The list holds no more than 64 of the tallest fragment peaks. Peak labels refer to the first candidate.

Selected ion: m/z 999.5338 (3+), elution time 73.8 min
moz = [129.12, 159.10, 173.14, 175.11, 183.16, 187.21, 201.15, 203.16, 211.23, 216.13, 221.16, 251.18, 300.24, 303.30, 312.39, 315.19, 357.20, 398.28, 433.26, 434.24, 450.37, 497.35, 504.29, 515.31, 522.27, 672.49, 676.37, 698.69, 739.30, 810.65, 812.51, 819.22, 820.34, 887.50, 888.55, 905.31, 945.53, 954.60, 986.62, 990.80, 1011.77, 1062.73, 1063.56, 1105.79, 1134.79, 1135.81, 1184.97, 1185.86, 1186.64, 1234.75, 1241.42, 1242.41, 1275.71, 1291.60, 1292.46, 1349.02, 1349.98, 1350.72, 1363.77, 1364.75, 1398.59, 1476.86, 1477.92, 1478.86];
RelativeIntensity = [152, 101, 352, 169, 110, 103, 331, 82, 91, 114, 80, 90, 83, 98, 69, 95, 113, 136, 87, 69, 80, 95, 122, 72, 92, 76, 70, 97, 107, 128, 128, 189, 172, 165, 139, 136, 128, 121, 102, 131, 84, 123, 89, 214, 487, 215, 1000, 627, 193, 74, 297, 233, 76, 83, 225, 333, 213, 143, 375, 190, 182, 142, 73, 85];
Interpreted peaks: 159.10 immonium W | 173.14 a2 | 175.11 y1 | 183.16 b2-18 | 201.15 b2 | 300.24 b3 | 357.20 y5^2 | 450.37 y7^2 | 497.35 b5-18 | 515.31 b5 | 698.69 y12^2 | 812.51 y6 | 819.22 y14^2 | 905.31 y16^2 | 945.53 y17-18^2 | 954.60 y17^2 | 1062.73 y19^2 | 1134.79 y21^2 | 1184.97 y22^2 | 1292.46 y24^2 | 1349.02 y25^2 | 1398.59 y26^2
Leading candidate: TVVNTITGSTN[Deamidated]VGDQLPTGQLSVVPWRR [low] or TVVNTITGSTNVGDQLPTGQ[Deamidated]LSVVPWRR [very low] or TVVNTITGSTNVGDQ[Deamidated]LPTGQLSVVPWRR [very low]
Source protein: AP-3 complex subunit mu-2 (Ap3m2, Q8R2R9)
Protein's organism: Mus musculus

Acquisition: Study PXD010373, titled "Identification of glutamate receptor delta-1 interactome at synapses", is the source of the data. Species: Mus musculus. The study maps proteins that bind the glutamate receptor delta-1 (GluD1) at developing synapses, to explain how it organises inhibitory synapses. GluD1 was immunoprecipitated from synaptic membrane fractions of postnatal day 15 mouse brains in three independent replicates, each compared with a control pull-down using total rabbit IgG. The peptides result from digestion with trypsin. The mass spectrometer used was Orbitrap Fusion Lumos, with HCD as the fragmentation method. Fragment tolerance: 0.5 m/z.